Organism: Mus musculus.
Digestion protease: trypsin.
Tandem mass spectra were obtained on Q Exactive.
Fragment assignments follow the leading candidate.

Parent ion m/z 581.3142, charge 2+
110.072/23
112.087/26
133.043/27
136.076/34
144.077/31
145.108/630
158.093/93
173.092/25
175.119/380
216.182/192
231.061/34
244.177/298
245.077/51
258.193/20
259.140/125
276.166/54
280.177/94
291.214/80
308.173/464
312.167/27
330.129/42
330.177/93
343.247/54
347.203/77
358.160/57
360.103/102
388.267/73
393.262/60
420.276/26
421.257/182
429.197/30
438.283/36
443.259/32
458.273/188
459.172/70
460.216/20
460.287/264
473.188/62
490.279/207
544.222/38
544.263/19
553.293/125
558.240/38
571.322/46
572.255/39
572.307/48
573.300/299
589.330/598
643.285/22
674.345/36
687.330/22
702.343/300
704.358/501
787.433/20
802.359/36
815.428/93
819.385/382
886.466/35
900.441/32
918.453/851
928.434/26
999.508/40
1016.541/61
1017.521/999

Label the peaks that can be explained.
175.12  y1
276.17  y2
347.20  y3
460.29  y4
589.33  y5
704.36  y6
819.39  y7
918.45  y8
244.18  b1
343.25  b2
458.27  b3
573.30  b4
702.34  b5
815.43  b6
886.47  b7
158.09  y1-NH3
259.14  y2-NH3
330.18  y3-NH3
443.26  y4-NH3
571.32  y5-H2O
687.33  y6-NH3
802.36  y7-NH3
900.44  y8-H2O
216.18  a1
674.35  a5
787.43  a6
572.31  precursor-H2O++
173.09  internal AT
231.06  internal DD
245.08  internal DE
330.13  internal VDD
358.16  internal DEL
360.10  internal DDE
429.20  internal DELA
459.17  internal VDDE
473.19  internal DDEL
112.09  imm R-NH3
145.11  tag ion

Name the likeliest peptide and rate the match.
[iTRAQ4plex]-VVDDELATR
Confidence: high, 99%

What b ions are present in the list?
b1, b2, b3, b4, b5, b6 and b7.

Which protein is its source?
Pyruvate dehydrogenase protein X component, mitochondrial (Pdhx, Q8BKZ9), residues 477 to 485.

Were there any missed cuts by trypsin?
Zero.